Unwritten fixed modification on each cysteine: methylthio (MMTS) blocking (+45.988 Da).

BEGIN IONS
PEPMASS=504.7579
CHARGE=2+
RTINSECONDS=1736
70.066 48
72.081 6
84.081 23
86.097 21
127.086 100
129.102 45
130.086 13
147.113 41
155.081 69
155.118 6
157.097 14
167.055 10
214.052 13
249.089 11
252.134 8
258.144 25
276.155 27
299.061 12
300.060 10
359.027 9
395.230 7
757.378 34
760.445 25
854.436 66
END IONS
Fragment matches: 147.113 (y1) | 276.155 (y2) | 757.378 (y7) | 854.436 (y8) | 155.081 (b2) | 252.134 (b3) | 129.102 (y1-H2O) | 130.086 (y1-NH3) | 258.144 (y2-H2O) | 127.086 (a2) | 157.097 (int GV) | 70.066 (immonium P) | 72.081 (immonium V) | 84.081 (immonium K-NH3)
Peptide: GPPPGVNNEK 90%
Backbone bonds with an ion: 4 of 9
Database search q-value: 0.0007
Protein: WW domain-containing protein WWM1 (WWM1, P43582)
Protein positions: 51-60
Taxon: Saccharomyces cerevisiae
Measured neutral mass: 1007.501 Da
Residues the ladder does not order: G1-P2, P4-N8

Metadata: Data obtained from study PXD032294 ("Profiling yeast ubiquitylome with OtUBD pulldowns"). Sample species: Saccharomyces cerevisiae. Sample conditions: material: whole cell lysate, affinity pulldown eluate; medium: YPD; time: mid-exponential phase. The digest was prepared with trypsin. Acquired on Q Exactive.